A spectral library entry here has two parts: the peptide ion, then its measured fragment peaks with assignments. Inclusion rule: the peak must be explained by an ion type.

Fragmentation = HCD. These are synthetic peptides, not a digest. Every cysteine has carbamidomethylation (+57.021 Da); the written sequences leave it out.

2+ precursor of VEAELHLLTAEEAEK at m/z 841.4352
[147.112,240] = y1
[201.123,133] = a2
[229.118,258] = b2
[276.157,139] = y2
[300.156,122] = b3
[347.192,222] = y3
[429.197,408] = b4
[443.214,168] = EAEL internal
[476.234,253] = y4
[542.279,149] = b5
[570.797,370] = y10++
[605.279,127] = y5
[627.344,210] = y11++
[651.346,172] = a6
[668.346,125] = b12++
[676.309,236] = y6
[679.344,500] = b6
[691.865,213] = y12++
[727.380,946] = y13++
[777.360,416] = y7
[791.900,215] = y14++
[792.428,601] = b7
[832.428,359] = parent-H2O++
[890.447,783] = y8
[905.508,377] = b8
[1003.528,819] = y9
[1006.545,129] = b9
[1140.592,999] = y10
[1206.645,124] = b11
[1253.668,214] = y11
[1406.711,137] = b13
[1453.748,137] = y13
[1535.765,183] = b14
Estimated confidence: high, 99%

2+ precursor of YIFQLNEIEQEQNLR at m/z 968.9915
[120.081,195] = imm F
[136.076,255] = imm Y
[249.159,501] = a2
[276.133,281] = FQ internal
[277.155,373] = b2
[530.303,210] = y4
[787.399,233] = y6
[916.451,652] = y7
[1029.530,514] = y8
[1158.575,251] = y9
[1272.622,999] = y10
[1385.684,859] = y11
[1513.747,179] = y12
[1660.806,291] = y13
Estimated confidence: high, 99%